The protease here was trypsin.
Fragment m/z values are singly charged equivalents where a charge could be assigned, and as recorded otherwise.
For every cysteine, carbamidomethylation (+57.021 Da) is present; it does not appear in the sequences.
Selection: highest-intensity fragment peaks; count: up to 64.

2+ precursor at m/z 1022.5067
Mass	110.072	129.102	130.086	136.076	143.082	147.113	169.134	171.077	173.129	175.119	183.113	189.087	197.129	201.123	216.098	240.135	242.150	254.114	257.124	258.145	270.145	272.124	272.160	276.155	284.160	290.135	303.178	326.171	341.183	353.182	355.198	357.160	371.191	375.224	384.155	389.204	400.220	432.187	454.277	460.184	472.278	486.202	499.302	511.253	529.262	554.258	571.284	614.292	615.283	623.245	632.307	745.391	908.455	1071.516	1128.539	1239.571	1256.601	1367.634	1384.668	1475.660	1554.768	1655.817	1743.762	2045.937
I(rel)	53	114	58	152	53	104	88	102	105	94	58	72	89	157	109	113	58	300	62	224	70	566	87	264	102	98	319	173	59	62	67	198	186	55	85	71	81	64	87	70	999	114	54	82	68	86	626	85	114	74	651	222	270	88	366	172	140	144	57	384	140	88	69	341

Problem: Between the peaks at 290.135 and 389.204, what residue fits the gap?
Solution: The gap amounts to 99.069; the matching residue is valine (V) at residue mass 99.068.

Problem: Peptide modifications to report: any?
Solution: No reportable modification.

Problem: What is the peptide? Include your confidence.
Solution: TSTVTGLQQGYYICPVEK
Match probability: 0.99

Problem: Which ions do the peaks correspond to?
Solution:
y(1)-H2O: 129.10
y(1)-NH3: 130.09
immonium Y: 136.08
y(1): 147.11
internal-PV-CO: 169.13
b(2)-H2O: 171.08
internal-TV-CO: 173.13
internal-TV-H2O: 183.11
b(2): 189.09
internal-PV: 197.13
internal-TV: 201.12
internal-LQ: 242.15
internal-QQ: 257.12
y(2)-H2O: 258.15
b(3)-H2O: 272.12
internal-TGL: 272.16
y(2): 276.16
b(3): 290.14
internal-PVE: 326.17
internal-CPV: 357.16
b(4)-H2O: 371.19
y(3): 375.22
internal-GYY: 384.16
b(4): 389.20
internal-TGLQ: 400.22
y(4): 472.28
internal-CPVE: 486.20
b(6)-H2O: 529.26
y(5)-H2O: 614.29
y(5)-NH3: 615.28
y(5): 632.31
y(6): 745.39
y(7): 908.46
y(8): 1071.52
y(9): 1128.54
y(10)-NH3: 1239.57
y(10): 1256.60
y(11)-NH3: 1367.63
y(11): 1384.67
y(13): 1554.77
y(14): 1655.82

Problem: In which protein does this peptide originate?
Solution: ATP-dependent RNA helicase (LOC118269714, A0A9R0ECG9, Spodoptera frugiperda), residues 226 to 243 (other genes whose proteins hold it: 1).

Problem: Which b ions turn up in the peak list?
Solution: b2, b3 and b4.

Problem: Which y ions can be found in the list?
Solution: y1, y2, y3, y4, y5, y6, y7, y8, y9, y10, y11, y13 and y14.

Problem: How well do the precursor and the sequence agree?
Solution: Calc. m/z 1022.5064, error +0.3 ppm.